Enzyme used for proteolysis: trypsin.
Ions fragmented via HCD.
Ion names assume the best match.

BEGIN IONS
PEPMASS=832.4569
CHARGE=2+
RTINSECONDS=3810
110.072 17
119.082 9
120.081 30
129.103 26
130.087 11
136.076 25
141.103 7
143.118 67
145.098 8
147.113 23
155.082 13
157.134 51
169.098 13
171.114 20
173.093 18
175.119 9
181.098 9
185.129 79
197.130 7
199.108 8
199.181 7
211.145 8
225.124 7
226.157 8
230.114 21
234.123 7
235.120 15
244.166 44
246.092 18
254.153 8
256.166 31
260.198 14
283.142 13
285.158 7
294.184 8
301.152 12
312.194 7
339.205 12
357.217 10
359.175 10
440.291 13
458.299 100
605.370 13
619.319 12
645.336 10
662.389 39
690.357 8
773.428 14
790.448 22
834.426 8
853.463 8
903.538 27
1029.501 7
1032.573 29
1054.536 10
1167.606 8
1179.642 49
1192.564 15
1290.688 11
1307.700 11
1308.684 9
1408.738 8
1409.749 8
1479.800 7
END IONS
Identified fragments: no ion series assigned
Best match: none found
Neutral mass: 1662.899 Da